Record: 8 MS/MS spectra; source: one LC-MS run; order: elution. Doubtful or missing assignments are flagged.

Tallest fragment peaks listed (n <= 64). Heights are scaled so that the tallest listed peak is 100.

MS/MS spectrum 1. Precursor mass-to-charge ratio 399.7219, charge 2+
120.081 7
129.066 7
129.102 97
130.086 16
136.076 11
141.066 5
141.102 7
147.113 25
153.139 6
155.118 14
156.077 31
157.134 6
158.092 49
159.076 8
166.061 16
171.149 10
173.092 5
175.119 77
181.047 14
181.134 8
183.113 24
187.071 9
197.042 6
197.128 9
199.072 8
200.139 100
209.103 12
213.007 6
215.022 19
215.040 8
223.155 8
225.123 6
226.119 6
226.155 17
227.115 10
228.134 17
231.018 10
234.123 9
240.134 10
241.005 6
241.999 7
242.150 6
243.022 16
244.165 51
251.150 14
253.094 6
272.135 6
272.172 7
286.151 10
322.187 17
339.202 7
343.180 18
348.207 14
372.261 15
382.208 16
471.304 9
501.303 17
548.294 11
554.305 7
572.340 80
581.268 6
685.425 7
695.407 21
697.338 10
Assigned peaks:
156.077,y1
227.115,y2
548.294,y5
343.180,y6^2
251.150,b2
322.187,b3
209.103,y2-18
223.155,a2
Likeliest peptide: IHAIHAH
Reliability: 60%
Neutral mass: 797.429 Da

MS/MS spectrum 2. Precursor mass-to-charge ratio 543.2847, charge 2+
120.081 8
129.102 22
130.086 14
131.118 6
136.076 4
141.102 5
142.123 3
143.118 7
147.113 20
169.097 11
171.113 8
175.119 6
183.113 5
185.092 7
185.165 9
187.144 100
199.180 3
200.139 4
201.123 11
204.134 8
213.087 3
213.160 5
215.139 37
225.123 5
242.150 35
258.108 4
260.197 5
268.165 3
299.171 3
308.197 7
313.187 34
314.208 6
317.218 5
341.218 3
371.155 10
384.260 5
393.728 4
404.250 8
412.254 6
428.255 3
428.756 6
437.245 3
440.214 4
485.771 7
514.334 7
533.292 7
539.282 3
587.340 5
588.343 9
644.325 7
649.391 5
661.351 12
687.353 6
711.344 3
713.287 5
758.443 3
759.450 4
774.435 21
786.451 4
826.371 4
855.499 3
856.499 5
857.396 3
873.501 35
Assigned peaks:
147.113,y1
260.197,y2
649.391,y5
786.451,y6
393.728,y6^2
437.245,y7^2
485.771,y8^2
213.087,b2
713.287,b6
826.371,b7
129.102,y1-18
130.086,y1-17
185.092,a2
120.081,Imm-F
Likeliest peptide: DPSHFELLK
Reliability: 90%
Mods: none
Precursor error: -0.4 ppm
Neutral mass: 1084.555 Da
Stretches of unproven order: F5-E6

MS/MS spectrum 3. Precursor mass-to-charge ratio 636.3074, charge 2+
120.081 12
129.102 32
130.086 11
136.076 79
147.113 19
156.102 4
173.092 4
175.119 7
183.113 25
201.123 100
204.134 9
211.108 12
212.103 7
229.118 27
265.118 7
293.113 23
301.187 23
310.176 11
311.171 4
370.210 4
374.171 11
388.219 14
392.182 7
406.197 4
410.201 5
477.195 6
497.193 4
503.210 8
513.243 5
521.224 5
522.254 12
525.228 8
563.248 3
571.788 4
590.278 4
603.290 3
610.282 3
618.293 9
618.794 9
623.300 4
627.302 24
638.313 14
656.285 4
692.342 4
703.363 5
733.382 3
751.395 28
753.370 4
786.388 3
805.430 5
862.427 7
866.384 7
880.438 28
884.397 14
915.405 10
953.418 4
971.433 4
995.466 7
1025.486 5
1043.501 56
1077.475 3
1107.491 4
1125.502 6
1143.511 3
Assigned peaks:
147.113,y1
204.134,y2
301.187,y3
388.219,y4
525.228,y5
638.313,y6
751.395,y7
880.438,y8
1043.501,y9
522.254,y9^2
571.788,y10^2
229.118,b2
392.182,b3
521.224,b4
884.397,b7
971.433,b8
1125.502,b10
129.102,y1-18
130.086,y1-17
370.210,y4-18
733.382,y7-18
862.427,y8-18
1025.486,y9-18
513.243,y9-18^2
211.108,b2-18
374.171,b3-18
503.210,b4-18
866.384,b7-18
953.418,b8-18
1107.491,b10-18
201.123,a2
627.302,p-18^2
265.118,internal YE-28
293.113,internal YE
406.197,internal YEL
136.076,Imm-Y
Likeliest peptide: EVYELLDSPGK + a sodium ion in place of a proton (+21.982 Da) (site open)
Reliability: 90%
Neutral mass: 1270.600 Da

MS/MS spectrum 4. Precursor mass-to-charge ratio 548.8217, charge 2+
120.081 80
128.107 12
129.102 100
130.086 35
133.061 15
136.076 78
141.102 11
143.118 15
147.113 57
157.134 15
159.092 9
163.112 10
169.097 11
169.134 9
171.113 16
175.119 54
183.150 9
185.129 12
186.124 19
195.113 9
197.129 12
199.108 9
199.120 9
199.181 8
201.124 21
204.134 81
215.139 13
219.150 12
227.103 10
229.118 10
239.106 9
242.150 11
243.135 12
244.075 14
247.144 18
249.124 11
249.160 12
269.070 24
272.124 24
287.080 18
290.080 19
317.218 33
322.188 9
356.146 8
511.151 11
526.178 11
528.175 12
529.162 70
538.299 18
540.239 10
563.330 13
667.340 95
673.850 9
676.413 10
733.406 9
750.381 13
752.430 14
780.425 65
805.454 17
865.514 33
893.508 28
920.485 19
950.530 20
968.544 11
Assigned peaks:
147.113,y1
204.134,y2
317.218,y3
199.120,b1
538.299,b4
667.340,b5
780.425,b6
893.508,b7
950.530,b8
129.102,y1-18
130.086,y1-17
186.124,y2-18
752.430,a6
865.514,a7
356.146,internal PEE
Likeliest peptide: [Acetyl]-RIPEEILGK
Reliability: 75%
Neutral mass: 1095.629 Da

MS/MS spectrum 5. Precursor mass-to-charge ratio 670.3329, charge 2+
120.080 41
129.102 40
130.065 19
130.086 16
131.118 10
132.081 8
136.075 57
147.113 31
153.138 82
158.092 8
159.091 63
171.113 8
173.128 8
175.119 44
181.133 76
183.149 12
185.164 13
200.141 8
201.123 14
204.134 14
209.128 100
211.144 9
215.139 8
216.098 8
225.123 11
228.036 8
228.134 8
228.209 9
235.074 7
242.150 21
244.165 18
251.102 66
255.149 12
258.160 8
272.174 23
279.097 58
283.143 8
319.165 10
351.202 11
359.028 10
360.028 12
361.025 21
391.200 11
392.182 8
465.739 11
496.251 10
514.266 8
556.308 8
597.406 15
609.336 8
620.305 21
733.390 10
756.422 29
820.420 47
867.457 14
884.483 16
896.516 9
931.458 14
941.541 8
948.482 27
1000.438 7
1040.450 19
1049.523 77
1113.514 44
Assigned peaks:
147.113,y1
244.165,y2
391.200,y3
620.305,y5
733.390,y6
820.420,y7
948.482,y8
279.097,b2
392.182,b3
129.102,y1-18
130.086,y1-17
556.308,y5-64
756.422,y7-64
884.483,y8-64
465.739,y8-18^2
931.458,b8-18
251.102,a2
136.075,Imm-Y
Likeliest peptide: N[Deamidated]YIQSLTQM[Oxidation]PK
Reliability: 98%
Mods: deamidation on N1 and oxidation on M9
Precursor error: +1.7 ppm
Neutral mass: 1338.651 Da
Stretches of unproven order: N1-Y2, T7-Q8

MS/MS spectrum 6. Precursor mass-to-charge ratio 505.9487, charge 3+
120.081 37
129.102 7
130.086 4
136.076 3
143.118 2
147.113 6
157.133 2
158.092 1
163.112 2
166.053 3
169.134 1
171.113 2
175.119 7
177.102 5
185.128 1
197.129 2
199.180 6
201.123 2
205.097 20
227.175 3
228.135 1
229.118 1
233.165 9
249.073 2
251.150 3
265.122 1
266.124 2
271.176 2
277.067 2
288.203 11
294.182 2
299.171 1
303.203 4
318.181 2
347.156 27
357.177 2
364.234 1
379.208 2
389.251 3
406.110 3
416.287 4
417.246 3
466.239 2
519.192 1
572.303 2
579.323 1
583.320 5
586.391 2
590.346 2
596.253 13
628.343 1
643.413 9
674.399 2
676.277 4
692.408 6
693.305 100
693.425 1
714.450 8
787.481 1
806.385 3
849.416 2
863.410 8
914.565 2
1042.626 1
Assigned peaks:
147.113,y1
294.182,y2
628.343,y11^2
129.102,y1-18
130.086,y1-17
674.399,y6-17
233.165,a2
120.081,Imm-F
Likeliest peptide: FILANEHNVALFK
Reliability: 50%
Neutral mass: 1514.824 Da

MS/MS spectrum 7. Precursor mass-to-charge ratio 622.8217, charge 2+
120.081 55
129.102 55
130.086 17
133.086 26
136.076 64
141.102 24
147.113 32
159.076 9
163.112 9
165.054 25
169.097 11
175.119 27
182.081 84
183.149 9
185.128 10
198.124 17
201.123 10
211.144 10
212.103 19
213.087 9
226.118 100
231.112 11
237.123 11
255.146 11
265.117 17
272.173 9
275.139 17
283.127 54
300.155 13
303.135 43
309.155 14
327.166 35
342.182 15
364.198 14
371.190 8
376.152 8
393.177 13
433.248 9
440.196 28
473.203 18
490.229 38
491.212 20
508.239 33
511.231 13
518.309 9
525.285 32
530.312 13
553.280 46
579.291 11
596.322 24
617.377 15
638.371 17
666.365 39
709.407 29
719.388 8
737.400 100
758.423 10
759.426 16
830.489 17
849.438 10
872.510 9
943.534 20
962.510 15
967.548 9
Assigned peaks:
182.081,y1
283.127,y2
508.239,y4
169.097,b2
226.118,b3
511.231,b6
737.400,b8
962.510,b10
265.117,y2-18
393.177,y3-18
490.229,y4-18
491.212,y4-17
719.388,b8-18
141.102,a2
198.124,a3
709.407,a8
183.149,internal LP-28
211.144,internal LP
212.103,internal PGG
309.155,internal PGGP
327.166,internal PQT
342.182,internal PML
440.196,internal PGGPM
553.280,internal PGGPML
136.076,Imm-Y
Likeliest peptide: APGGPMLLPQTY
Reliability: 98%
Mods: none
Precursor error: +1.4 ppm
Neutral mass: 1243.629 Da
Stretches of unproven order: A1-P2, G4-M6, P9-Q10

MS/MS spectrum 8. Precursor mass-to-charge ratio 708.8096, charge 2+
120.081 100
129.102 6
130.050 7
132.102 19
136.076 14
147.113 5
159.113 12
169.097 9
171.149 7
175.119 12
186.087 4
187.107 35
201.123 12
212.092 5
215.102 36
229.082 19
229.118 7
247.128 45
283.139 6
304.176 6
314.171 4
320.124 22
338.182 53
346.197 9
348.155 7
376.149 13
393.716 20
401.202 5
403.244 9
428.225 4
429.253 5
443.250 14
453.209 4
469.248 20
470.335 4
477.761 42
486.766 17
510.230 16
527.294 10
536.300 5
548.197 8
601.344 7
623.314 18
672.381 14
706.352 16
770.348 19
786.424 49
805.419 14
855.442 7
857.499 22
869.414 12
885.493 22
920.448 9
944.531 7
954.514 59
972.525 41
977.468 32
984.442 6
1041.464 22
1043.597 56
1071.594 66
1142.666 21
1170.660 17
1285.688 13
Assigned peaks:
175.119,y1
338.182,y2
453.209,y3
510.230,y4
623.314,y5
770.348,y6
869.414,y7
984.442,y8
1041.464,y9
229.082,b2
376.149,b3
548.197,b5
706.352,y6-64
805.419,y7-64
920.448,y8-64
977.468,y9-64
348.155,a3
320.124,internal FGD
120.081,Imm-F
136.076,Imm-Y
Likeliest peptide: [Acetyl]-GEFGDVM[Oxidation]LGDYR
Reliability: 85%
Mods: acetylation on the N-terminus and oxidation on M7
Precursor error: +1.4 ppm
Neutral mass: 1415.605 Da
Stretches of unproven order: G1-E2

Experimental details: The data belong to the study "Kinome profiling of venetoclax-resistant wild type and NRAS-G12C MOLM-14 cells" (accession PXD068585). Sample organism: Homo sapiens. Sample details: strain: MOLM-14; material: cells; genotype: NRAS G12C; extract: multiplexed kinase inhibitor bead enrichment. The protease here was trypsin. How were the spectra acquired? On Q Exactive HF, using HCD.